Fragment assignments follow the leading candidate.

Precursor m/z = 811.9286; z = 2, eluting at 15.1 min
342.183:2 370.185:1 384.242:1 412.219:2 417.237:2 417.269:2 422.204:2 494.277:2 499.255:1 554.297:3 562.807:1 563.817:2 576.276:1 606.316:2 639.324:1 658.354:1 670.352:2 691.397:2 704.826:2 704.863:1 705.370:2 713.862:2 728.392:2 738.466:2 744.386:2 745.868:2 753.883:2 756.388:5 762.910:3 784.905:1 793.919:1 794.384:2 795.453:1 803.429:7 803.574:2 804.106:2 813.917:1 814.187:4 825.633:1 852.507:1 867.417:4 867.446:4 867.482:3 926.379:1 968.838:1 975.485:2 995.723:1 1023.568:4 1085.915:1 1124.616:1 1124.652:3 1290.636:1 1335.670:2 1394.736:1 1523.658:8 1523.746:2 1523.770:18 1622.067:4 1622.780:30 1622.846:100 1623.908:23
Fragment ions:
  867.482 y7+
  1023.568 y9+ +GV
  1124.616 y10+ +T
  562.807 y10++
  606.316 y11++ +S
  670.352 y13++ +GA
  713.862 y14++ +S
  1523.770 y15+ +P
  412.219 b5+
  499.255 b6+ +S
  756.388 b9+ +TGV
  1335.670 b14+
  554.297 y10-NH3++
  704.863 y14-H2O++
  753.883 y15-NH3++
  728.392 a9+
  803.429 parent-NH3++
  1622.846 parent+
  705.370 y14-H2O++ isotope
Call: VPSGASTGVHEALELR
Conf.: almost certain, 99%
PTMs: none
Elemental formula: C69H115N21O24
Calculated monoisotopic mass: 1621.8424 Da
Mass error: +0.2 ppm
Bond coverage: 8 of 15
Precursor neutral mass: 1621.843 Da
Termini: one end was not made by the enzyme

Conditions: The digestion used trypsin. Acquisition: CID on autoflex.